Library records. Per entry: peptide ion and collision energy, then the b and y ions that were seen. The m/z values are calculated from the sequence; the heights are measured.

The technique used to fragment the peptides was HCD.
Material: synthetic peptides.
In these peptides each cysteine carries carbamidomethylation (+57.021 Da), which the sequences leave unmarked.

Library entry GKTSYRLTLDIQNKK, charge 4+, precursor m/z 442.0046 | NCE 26
m/z 147.113 intensiteit 7.9 "y1+"
m/z 186.124 intensiteit 31.6 "b2+"
m/z 259.158 intensiteit 2.6 "y4++"
m/z 275.208 intensiteit 2.6 "y2+"
m/z 287.171 intensiteit 2.6 "b3+"
m/z 315.700 intensiteit 68.4 "y5++"
m/z 373.214 intensiteit 5.3 "y6++"
m/z 389.251 intensiteit 18.4 "y3+"
m/z 429.756 intensiteit 2.6 "y7++"
m/z 454.253 intensiteit 10.5 "b8++"
m/z 493.616 intensiteit 13.2 "y12+++"
m/z 510.795 intensiteit 7.9 "b9++"
m/z 517.309 intensiteit 23.7 "y4+"
m/z 527.298 intensiteit 100.0 "y13+++"
m/z 540.302 intensiteit 5.3 "b14+++"
m/z 568.309 intensiteit 76.3 "b10++"
m/z 569.997 intensiteit 2.6 "y14+++"
m/z 624.851 intensiteit 5.3 "b11++"
m/z 630.393 intensiteit 5.3 "y5+"
m/z 696.404 intensiteit 7.9 "y11++"
m/z 739.920 intensiteit 7.9 "y12++"
m/z 745.420 intensiteit 7.9 "y6+"

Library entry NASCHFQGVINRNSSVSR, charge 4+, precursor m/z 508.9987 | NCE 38
m/z 175.119 intensiteit 35.0 "y1+"
m/z 186.087 intensiteit 17.0 "b2+"
m/z 262.151 intensiteit 9.0 "y2+"
m/z 361.219 intensiteit 6.0 "y3+"
m/z 403.217 intensiteit 4.0 "y7++"
m/z 448.251 intensiteit 8.0 "y4+"
m/z 460.239 intensiteit 28.0 "y8++"
m/z 516.781 intensiteit 70.0 "y9++"
m/z 534.282 intensiteit 24.0 "y14+++"
m/z 535.283 intensiteit 13.0 "y5+"
m/z 566.315 intensiteit 16.0 "y10++"
m/z 587.625 intensiteit 6.0 "y15+++"
m/z 594.826 intensiteit 71.0 "y11++"
m/z 616.636 intensiteit 3.0 "y16+++"
m/z 640.315 intensiteit 7.0 "y17+++"
m/z 649.326 intensiteit 14.0 "y6+"
m/z 658.855 intensiteit 60.0 "y12++"
m/z 732.389 intensiteit 100.0 "y13++"
m/z 800.919 intensiteit 24.0 "y14++"

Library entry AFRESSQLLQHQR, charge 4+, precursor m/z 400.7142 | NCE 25
m/z 175.119 intensiteit 8.0 "y1+"
m/z 219.113 intensiteit 5.0 "b2+"
m/z 220.622 intensiteit 7.0 "y3++"
m/z 252.632 intensiteit 4.0 "b4++"
m/z 284.651 intensiteit 7.0 "y4++"
m/z 296.148 intensiteit 5.0 "b5++"
m/z 303.178 intensiteit 20.0 "y2+"
m/z 337.189 intensiteit 1.0 "y8+++"
m/z 339.664 intensiteit 4.0 "b6++"
m/z 341.193 intensiteit 36.0 "y5++"
m/z 375.214 intensiteit 4.0 "b3+"
m/z 397.735 intensiteit 61.0 "y6++"
m/z 403.693 intensiteit 4.0 "b7++"
m/z 433.226 intensiteit 5.0 "b11+++"
m/z 440.236 intensiteit 42.0 "y3+"
m/z 461.248 intensiteit 43.0 "y11+++"
m/z 461.764 intensiteit 14.0 "y7++"
m/z 504.257 intensiteit 21.0 "b4+"
m/z 505.281 intensiteit 20.0 "y8++"
m/z 510.271 intensiteit 100.0 "y12+++"
m/z 548.797 intensiteit 3.0 "y9++"
m/z 568.295 intensiteit 49.0 "y4+"
m/z 591.289 intensiteit 14.0 "b5+"
m/z 678.321 intensiteit 12.0 "b6+"
m/z 681.379 intensiteit 26.0 "y5+"
m/z 794.463 intensiteit 9.0 "y6+"
m/z 806.379 intensiteit 10.0 "b7+"

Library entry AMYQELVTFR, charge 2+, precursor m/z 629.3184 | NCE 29
m/z 175.119 intensiteit 9.0 "y1+"
m/z 203.085 intensiteit 32.0 "b2+"
m/z 322.187 intensiteit 9.0 "y2+"
m/z 366.148 intensiteit 8.0 "b3+"
m/z 423.235 intensiteit 39.0 "y3+"
m/z 446.748 intensiteit 4.0 "y7++"
m/z 494.207 intensiteit 3.0 "b4+"
m/z 522.303 intensiteit 40.0 "y4+"
m/z 528.280 intensiteit 10.0 "y8++"
m/z 593.800 intensiteit 1.0 "y9++"
m/z 623.249 intensiteit 5.0 "b5+"
m/z 635.388 intensiteit 50.0 "y5+"
m/z 736.333 intensiteit 2.0 "b6+"
m/z 764.430 intensiteit 100.0 "y6+"
m/z 892.489 intensiteit 68.0 "y7+"
m/z 1055.552 intensiteit 69.0 "y8+"
m/z 1186.593 intensiteit 1.0 "y9+"

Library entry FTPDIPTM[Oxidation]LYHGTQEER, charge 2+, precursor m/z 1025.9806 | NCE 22
m/z 175.119 intensiteit 4.0 "y1+"
m/z 249.123 intensiteit 4.0 "b2+"
m/z 304.162 intensiteit 5.1 "y2+"
m/z 433.204 intensiteit 1.0 "y3+"
m/z 461.203 intensiteit 4.0 "b4+"
m/z 561.263 intensiteit 2.0 "y4+"
m/z 574.287 intensiteit 20.2 "b5+"
m/z 662.310 intensiteit 2.0 "y5+"
m/z 719.332 intensiteit 11.1 "y6+"
m/z 739.341 intensiteit 40.4 "y12++"
m/z 795.883 intensiteit 36.4 "y13++"
m/z 856.391 intensiteit 10.1 "y7+"
m/z 901.923 intensiteit 100.0 "y15++"
m/z 919.423 intensiteit 1.0 "b8+"
m/z 952.446 intensiteit 4.0 "y16++"
m/z 1019.454 intensiteit 8.1 "y8+"
m/z 1032.507 intensiteit 2.0 "b9+"
m/z 1132.538 intensiteit 3.0 "y9+"
m/z 1195.570 intensiteit 3.0 "b10+"
m/z 1332.629 intensiteit 3.0 "b11+"
m/z 1380.621 intensiteit 2.0 "y11+"
m/z 1477.674 intensiteit 32.3 "y12+"
m/z 1590.758 intensiteit 1.0 "y13+"
m/z 1747.800 intensiteit 2.0 "b15+"
m/z 1802.838 intensiteit 1.0 "y15+"